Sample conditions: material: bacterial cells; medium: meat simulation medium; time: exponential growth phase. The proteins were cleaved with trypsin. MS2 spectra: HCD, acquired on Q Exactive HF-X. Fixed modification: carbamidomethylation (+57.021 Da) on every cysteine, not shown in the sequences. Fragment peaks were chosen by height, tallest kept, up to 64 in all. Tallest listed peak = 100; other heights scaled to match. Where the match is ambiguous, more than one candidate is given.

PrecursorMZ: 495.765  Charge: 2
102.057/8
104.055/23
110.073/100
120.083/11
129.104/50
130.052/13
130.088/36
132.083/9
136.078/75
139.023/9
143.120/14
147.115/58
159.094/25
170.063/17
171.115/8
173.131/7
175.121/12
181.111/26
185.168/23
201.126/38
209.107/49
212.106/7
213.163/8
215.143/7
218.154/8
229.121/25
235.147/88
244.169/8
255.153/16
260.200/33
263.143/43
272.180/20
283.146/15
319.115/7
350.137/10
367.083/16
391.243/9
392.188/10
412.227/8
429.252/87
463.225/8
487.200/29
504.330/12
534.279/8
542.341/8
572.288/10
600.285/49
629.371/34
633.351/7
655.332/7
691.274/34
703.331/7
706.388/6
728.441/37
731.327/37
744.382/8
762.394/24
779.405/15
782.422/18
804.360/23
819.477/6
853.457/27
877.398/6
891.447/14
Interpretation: HAYDLMLK, 99%
Modified residues: none
Theoretical neutral mass: 989.5004 Da
Intensity explained: 46%
Backbone bonds with an ion: 6 of 7
Annotation: 147.115: y1; 260.200: y2; 391.243: y3; 504.330: y4; 782.422: y6; 853.457: y7; 209.107: b2; 487.200: b4; 600.285: b5; 731.327: b6; 129.104: y1-18; 130.088: y1-17; 181.111: a2; 572.288: a5; 703.331: a6; 350.137: internal AYD; 392.188: internal YDL; 463.225: internal AYDL; 104.055: imm(M); 110.073: imm(H); 136.078: imm(Y)
Looks chimeric with: VYVSIPNAK/2 at m/z 495.79, with 218.154: y2; 263.143: b2; 429.252: y4; 542.341: y5; 629.371: y6; 728.441: y7